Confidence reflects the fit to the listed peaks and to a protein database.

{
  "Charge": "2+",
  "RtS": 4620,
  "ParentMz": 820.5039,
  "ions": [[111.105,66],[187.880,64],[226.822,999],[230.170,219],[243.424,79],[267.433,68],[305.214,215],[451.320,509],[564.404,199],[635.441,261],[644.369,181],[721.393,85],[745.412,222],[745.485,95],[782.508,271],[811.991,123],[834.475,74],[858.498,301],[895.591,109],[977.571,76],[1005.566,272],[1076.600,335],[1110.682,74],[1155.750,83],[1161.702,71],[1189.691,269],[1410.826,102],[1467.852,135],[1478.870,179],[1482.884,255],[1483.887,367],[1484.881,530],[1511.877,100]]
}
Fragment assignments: y(1)+ +K[TMTpro] 451.32; y(2)+ +I 564.40; y(3)+ +A 635.44; y(4)+ +F 782.51; y(5)+ +L 895.59; y(7)+ +NT 1110.68; b(3)+ +[TMTpro]-PQN 644.37; b(4)+ +T 745.41; b(5)+ +L 858.50; b(6)+ +F 1005.57; b(7)+ +A 1076.60; b(8)+ +I 1189.69; a(6)+ 977.57; precursor-NH3++ 811.99; whole tag 305.21
Rank 1: [TMTpro]-PQNTLFAIK[TMTpro]
ID confidence: confident
Monoisotopic mass: 1638.9954 Da
Cleavages seen: 7 of 8
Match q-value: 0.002
Observed mass: 1638.993 Da
Order not shown by the fragments: P1-Q2

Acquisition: The proteins had been digested by trypsin. Mass spectrometer used: Orbitrap Fusion Lumos.